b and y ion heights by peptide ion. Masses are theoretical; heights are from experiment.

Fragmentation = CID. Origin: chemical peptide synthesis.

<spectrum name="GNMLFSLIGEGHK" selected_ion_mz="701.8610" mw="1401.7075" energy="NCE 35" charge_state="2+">
<mz_array>284.172 303.112 341.193 416.196 470.236 494.267 527.257 550.809 563.265 616.329 628.808 640.341 650.297 673.350 753.425 763.381 840.457 876.465 933.486 987.526 1062.529 1100.610 1231.650 1256.609</mz_array>
<intensity_array>10 180 80 90 80 40 539 130 120 280 20 320 40 100 190 40 779 80 30 999 40 220 20 90</intensity_array>
<assignment>"y2" "b3" "y3" "b4" "y4" "y9(2+)" "y5" "y10(2+)" "b5" "y11(2+)" "b12(2+)" "y6" "b6" "y12(2+)" "y7" "b7" "y8" "b8" "b9" "y9" "b10" "y10" "y11" "b12"</assignment>
</spectrum>

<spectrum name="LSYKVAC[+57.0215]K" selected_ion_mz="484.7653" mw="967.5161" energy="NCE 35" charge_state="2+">
<mz_array>147.113 201.123 296.179 303.176 307.143 331.697 364.187 378.181 384.707 411.713 428.223 477.249 492.282 591.350 605.344 662.387 768.407 822.418 855.439</mz_array>
<intensity_array>31 92 15 31 108 31 31 215 676 15 999 692 31 108 292 92 446 184 184</intensity_array>
<assignment>"y1" "b2" "b5(2+)" "y5(2+)" "y2" "b6(2+)" "b3" "y3" "y6(2+)" "b7(2+)" "y7(2+)" "y4" "b4" "b5" "y5" "b6" "y6" "b7" "y7"</assignment>
</spectrum>

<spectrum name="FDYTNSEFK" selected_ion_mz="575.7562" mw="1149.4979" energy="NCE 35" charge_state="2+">
<mz_array>263.103 294.181 423.224 426.166 444.709 510.256 527.214 624.299 641.257 725.346 857.331 888.410 1003.437 1004.400</mz_array>
<intensity_array>340 120 30 110 110 90 70 220 30 410 50 999 120 100</intensity_array>
<assignment>"b2" "y2" "y3" "b3" "y7(2+)" "y4" "b4" "y5" "b5" "y6" "b7" "y7" "y8" "b8"</assignment>
</spectrum>

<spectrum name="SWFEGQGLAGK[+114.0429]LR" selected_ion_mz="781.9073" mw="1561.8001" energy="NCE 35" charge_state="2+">
<mz_array>274.119 288.203 386.245 414.756 421.187 507.296 530.341 550.230 571.817 587.362 607.251 645.352 658.399 735.310 738.391 771.484 792.331 828.505 905.415 956.564 976.452 1013.585 1033.474 1142.628 1275.612 1289.696 1388.696</mz_array>
<intensity_array>200 170 20 10 140 80 150 130 70 999 30 739 959 110 60 180 20 869 140 190 140 589 30 290 140 120 120</intensity_array>
<assignment>"b2" "y2" "y6(2+)" "y7(2+)" "b3" "y9(2+)" "y3" "b4" "y10(2+)" "y4" "b5" "y11(2+)" "y5" "b6" "y12(2+)" "y6" "b7" "y7" "b8" "y8" "b9" "y9" "b10" "y10" "b11" "y11" "b12"</assignment>
</spectrum>

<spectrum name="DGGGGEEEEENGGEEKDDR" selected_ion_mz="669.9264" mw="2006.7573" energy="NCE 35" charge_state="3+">
<mz_array>230.077 287.099 290.146 344.120 405.173 424.691 453.202 473.163 510.223 574.744 602.205 639.266 703.787 731.248 768.308 832.830 859.817 860.290 861.340 889.851 917.330 918.362 946.872 989.333</mz_array>
<intensity_array>30 50 110 20 10 10 40 60 70 140 50 170 260 30 999 310 100 100 659 539 20 330 10 20</intensity_array>
<assignment>"b3" "b4" "y2" "b5" "y3" "y7(2+)" "y8(2+)" "b6" "y9(2+)" "y10(2+)" "b7" "y11(2+)" "y12(2+)" "b8" "y13(2+)" "y14(2+)" "b17(2+)" "b9" "y15(2+)" "y16(2+)" "b18(2+)" "y17(2+)" "y18(2+)" "b10"</assignment>
</spectrum>

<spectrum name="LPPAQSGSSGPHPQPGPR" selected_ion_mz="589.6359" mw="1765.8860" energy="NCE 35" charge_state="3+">
<mz_array>211.144 426.246 507.293 515.265 554.305 558.781 630.808 651.346 694.837 730.355 778.882 827.408</mz_array>
<intensity_array>30 10 20 10 20 20 70 30 50 40 999 20</intensity_array>
<assignment>"b2" "y4" "b5" "y10(2+)" "y5" "y11(2+)" "y13(2+)" "b7" "y14(2+)" "y15(2+)" "y16(2+)" "y17(2+)"</assignment>
</spectrum>

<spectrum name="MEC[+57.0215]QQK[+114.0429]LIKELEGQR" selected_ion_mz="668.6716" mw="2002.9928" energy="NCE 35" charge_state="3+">
<mz_array>261.090 303.178 360.199 421.121 430.235 460.192 486.777 489.242 516.734 543.319 549.180 573.276 602.326 637.323 677.238 701.844 728.418 731.368 758.387 792.447 822.908 851.419 859.463 872.462 915.448 919.376 936.983 972.547 1032.460 1145.544</mz_array>
<intensity_array>70 10 120 50 150 20 100 170 30 120 40 30 170 150 20 70 120 200 120 90 50 30 100 999 30 50 270 30 30 90</intensity_array>
<assignment>"b2" "y2" "y3" "b3" "y7(2+)" "b6(2+)" "y8(2+)" "y4" "b7(2+)" "y9(2+)" "b4" "b8(2+)" "y5" "b9(2+)" "b5" "b10(2+)" "y11(2+)" "y6" "b11(2+)" "y12(2+)" "b12(2+)" "b13(2+)" "y7" "y13(2+)" "b14(2+)" "b6" "y14(2+)" "y8" "b7" "b8"</assignment>
</spectrum>

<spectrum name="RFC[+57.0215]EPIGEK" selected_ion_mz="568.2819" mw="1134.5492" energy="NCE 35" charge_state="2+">
<mz_array>276.155 297.129 304.177 333.177 345.655 430.708 446.261 464.207 495.229 543.314 593.250 672.356 690.303 803.387 832.387 860.408 979.455 989.451</mz_array>
<intensity_array>60 30 30 519 40 40 50 110 50 759 969 30 100 999 70 480 110 919</intensity_array>
<assignment>"y2" "b4(2+)" "b2" "y3" "b5(2+)" "b7(2+)" "y4" "b3" "b8(2+)" "y5" "b4" "y6" "b5" "b6" "y7" "b7" "y8" "b8"</assignment>
</spectrum>

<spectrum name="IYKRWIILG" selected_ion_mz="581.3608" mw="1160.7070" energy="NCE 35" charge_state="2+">
<mz_array>189.123 277.155 302.207 374.219 430.761 443.287 487.303 524.819 543.845 561.351 747.430 757.472 860.514 885.567 973.598 1048.630</mz_array>
<intensity_array>50 60 30 10 180 100 989 120 999 50 60 70 360 120 290 10</intensity_array>
<assignment>"y2" "b2" "y3" "b5(2+)" "b6(2+)" "y7(2+)" "b7(2+)" "y8(2+)" "b8(2+)" "b4" "b5" "y6" "b6" "y7" "b7" "y8"</assignment>
</spectrum>